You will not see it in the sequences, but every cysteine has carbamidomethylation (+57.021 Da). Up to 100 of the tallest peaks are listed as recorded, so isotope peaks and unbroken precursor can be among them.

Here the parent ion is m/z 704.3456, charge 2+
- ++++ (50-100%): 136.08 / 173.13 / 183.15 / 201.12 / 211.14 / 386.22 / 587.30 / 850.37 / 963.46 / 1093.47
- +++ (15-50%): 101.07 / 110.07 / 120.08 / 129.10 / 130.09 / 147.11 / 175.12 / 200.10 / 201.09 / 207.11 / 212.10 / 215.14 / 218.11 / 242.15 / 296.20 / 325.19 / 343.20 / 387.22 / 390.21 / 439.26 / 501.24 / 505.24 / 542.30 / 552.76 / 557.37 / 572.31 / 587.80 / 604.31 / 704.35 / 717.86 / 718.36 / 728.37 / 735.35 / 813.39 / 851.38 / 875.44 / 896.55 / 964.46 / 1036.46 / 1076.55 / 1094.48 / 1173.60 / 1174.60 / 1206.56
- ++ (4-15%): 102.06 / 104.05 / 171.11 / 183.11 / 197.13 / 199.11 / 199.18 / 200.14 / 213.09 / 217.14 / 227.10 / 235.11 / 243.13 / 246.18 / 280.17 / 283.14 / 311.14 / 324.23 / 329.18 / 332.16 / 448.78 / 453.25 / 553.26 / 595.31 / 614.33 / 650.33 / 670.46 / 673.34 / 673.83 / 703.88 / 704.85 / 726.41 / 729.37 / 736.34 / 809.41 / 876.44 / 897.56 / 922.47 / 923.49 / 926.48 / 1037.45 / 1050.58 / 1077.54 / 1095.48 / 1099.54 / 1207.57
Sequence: AYPLLDMVDQSR - 90%
Mods: none | Chemical formula: C61H98N16O20S | Theoretical neutral mass: 1406.6864 Da | Backbone bonds with an ion: 9 of 11 | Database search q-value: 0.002 | From protein: Haloacid dehalogenase-like hydrolase domain-containing 5 (HDHD5, A0A8V0YEP4) | Protein positions: 166-177 | Species: Gallus gallus | Residues whose order the peaks leave open: A1-Y2, Q10-S11
Peaks accounted for:
101.07	imm. Q
104.05	imm. M
136.08	imm. Y
175.12	y1
207.11	a2
235.11	b2
324.23	internal-PLL
332.16	b3
390.21	y3
439.26	internal-PLLD
505.24	y4
587.30	y10++
587.80	y10++ 13C
604.31	y5
704.35	precursor++
735.35	y6
850.37	y7
851.38	y7 13C
963.46	y8
964.46	y8 13C
1076.55	y9
1077.54	y9 13C
1173.60	y10
1174.60	y10 13C

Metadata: Recorded for this sample: organism: Gallus gallus; fraction: high-pH fraction 7. The proteins had been digested by trypsin. MS2 spectra: HCD, acquired on Q Exactive.